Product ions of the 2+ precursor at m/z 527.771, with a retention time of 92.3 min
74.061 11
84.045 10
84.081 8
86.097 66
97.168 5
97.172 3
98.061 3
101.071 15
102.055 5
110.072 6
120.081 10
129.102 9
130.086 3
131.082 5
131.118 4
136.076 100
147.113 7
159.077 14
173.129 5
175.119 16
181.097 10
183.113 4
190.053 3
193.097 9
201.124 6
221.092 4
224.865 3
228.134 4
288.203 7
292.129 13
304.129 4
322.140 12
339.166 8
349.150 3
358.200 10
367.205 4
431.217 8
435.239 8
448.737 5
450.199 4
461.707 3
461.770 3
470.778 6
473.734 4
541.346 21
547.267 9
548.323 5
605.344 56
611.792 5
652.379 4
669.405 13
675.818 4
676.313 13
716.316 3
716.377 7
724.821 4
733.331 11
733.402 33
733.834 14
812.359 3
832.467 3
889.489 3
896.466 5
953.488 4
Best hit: TGYQGLM[Oxidation]IR
ID confidence: 99%
Other candidates: none
Molecular formula: C45H75N13O14S
Source protein: Fatty acid synthase (FASN1, B7Z001)
Residues: 1951-1959
Residues the ladder does not order: none
Peaks accounted for: [(74.061, "a1+"), (84.045, "imm Q-NH3"), (86.097, "imm L/I"), (101.071, "imm Q"), (131.082, "a2+"), (136.076, "imm Y"), (159.077, "b2+"), (175.119, "y1+"), (193.097, "GY-CO internal"), (221.092, "GY internal"), (288.203, "y2+"), (292.129, "YQ internal"), (304.129, "b3-H2O+"), (322.140, "b3+"), (349.150, "GYQ internal"), (367.205, "y6++"), (435.239, "y3+"), (448.737, "y7++"), (450.199, "b4+"), (541.346, "y5-CH4SO+"), (548.323, "y4+"), (605.344, "y5+"), (669.405, "y6-CH4SO+"), (716.377, "y6-NH3+"), (733.402, "y6+"), (832.467, "y7-CH4SO+"), (889.489, "y8-CH4SO+"), (896.466, "y7+"), (953.488, "y8+")]

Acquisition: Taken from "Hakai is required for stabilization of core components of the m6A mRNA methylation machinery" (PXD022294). The sample was prepared from Drosophila melanogaster. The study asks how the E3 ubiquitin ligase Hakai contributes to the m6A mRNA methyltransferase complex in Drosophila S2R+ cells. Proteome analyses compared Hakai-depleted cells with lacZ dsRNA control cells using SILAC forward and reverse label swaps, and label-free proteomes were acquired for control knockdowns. Experimental condition: strain: S2R+; material: cells; genotype: control knockdown (lacZ dsRNA). The peptides come from proteins digested with trypsin. Fragment spectra were generated by HCD and measured on Q Exactive Plus.